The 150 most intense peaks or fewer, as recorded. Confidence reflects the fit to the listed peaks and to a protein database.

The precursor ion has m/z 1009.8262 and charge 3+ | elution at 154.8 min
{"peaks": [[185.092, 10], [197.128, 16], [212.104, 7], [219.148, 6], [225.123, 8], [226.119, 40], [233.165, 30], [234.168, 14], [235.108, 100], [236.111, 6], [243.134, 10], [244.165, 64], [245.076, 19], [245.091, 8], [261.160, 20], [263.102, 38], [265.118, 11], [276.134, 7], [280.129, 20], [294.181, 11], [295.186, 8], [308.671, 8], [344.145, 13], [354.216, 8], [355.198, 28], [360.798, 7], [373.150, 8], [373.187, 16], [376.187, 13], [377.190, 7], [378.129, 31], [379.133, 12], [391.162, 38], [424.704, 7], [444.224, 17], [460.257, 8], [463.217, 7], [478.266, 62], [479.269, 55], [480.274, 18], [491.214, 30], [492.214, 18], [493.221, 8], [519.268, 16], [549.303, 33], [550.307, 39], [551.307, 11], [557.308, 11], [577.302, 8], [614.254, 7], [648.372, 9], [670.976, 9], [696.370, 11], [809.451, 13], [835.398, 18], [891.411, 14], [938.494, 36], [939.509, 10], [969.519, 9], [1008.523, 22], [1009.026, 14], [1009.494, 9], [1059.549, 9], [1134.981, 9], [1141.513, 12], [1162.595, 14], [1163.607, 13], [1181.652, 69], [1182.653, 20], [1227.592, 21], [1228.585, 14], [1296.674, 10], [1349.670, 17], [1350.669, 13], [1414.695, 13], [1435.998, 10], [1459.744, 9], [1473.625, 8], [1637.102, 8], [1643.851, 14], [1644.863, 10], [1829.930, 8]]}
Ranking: {"DFQIDEYTPQFALYDPQKDQVIEPK": "90%"}
Modified residues: none | Formula: C139H203N31O45 | Calculated mass: 3026.4549 Da | Mass error: +0.6 ppm | Bonds covered: 7 of 24 | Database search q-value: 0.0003 | Source protein: ResB-like domain-containing protein (CT1560, Q8KC66) | Organism: Chlorobaculum tepidum | Measured neutral mass: 3026.457 Da | Order taken from the database: D1-F2, I4-F11, A12-L13, P16-E23, P24-K25
Fragment matches: {"235.108": "a2", "236.111": "a2 isotope", "244.165": "y2", "245.091": "b2-H2O", "263.102": "b2", "354.216": "int(PQK)", "355.198": "y3-H2O", "373.150": "b3-H2O", "373.187": "int(PQF)", "391.162": "b3", "444.224": "int(PQFA)", "460.257": "int(QFAL)", "463.217": "int(ALYD)", "491.214": "int(EYTP)", "492.214": "int(EYTP) isotope", "493.221": "int(EYTP) 2nd isotope", "557.308": "int(PQFAL)", "696.370": "int(PQKDQV)", "939.509": "y8-NH3", "1181.652": "y10", "1182.653": "y10 isotope", "1296.674": "y11", "1459.744": "y12", "1643.851": "y14", "1644.863": "y14 isotope"}

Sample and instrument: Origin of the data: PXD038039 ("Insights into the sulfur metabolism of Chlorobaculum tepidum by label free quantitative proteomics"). The sample was sourced from Chlorobaculum tepidum TLS. Sample details: material: whole cell lysate; time: 40 hours post incubation. Peptides were produced with trypsin as the protease. Note that fragmentation was by HCD.